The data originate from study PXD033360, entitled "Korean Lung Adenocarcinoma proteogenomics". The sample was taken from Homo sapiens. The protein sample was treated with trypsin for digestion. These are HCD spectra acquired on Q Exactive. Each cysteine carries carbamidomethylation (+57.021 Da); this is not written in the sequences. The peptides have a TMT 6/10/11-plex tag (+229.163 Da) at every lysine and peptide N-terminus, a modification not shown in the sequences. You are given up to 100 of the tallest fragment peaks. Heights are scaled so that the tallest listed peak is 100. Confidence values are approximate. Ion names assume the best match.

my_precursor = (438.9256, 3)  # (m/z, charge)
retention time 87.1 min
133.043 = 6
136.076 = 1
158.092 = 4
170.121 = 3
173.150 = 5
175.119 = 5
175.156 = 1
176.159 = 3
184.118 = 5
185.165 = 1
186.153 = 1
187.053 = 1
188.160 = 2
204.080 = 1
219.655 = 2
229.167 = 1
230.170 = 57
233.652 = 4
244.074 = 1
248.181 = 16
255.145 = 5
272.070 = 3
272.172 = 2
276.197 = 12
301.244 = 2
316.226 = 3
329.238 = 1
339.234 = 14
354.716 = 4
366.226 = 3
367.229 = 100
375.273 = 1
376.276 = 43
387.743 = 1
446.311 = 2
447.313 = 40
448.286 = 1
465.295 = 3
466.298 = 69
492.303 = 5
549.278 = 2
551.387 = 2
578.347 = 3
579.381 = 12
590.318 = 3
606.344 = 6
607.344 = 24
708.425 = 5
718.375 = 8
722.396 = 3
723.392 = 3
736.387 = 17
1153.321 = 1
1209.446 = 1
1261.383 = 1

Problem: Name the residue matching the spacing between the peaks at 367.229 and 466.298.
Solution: The match is valine (V): gap 99.069, residue mass 99.068.

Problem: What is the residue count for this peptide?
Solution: Peptide length = 7 residues.

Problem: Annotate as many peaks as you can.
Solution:
y1+	376.276
y2+	447.313
y3+	607.344
y4+	736.387
b1+	367.229
b1++	184.118
b2+	466.298
b2++	233.652
b3+	579.381
b4+	708.425
b4++	354.716
y3-NH3+	590.318
y4-H2O+	718.375
b2-H2O+	448.286
a1+	339.234
a3+	551.387
C(cam) immonium	133.043
tag ion	230.170

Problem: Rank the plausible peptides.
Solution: HVIECAK 99%

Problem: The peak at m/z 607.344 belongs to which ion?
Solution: For m/z 607.344, the assignment is y3+: the last 3 residues (CAK), charge 1+.

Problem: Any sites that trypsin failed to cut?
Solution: No.

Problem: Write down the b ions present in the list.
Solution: b1, b2, b3 and b4.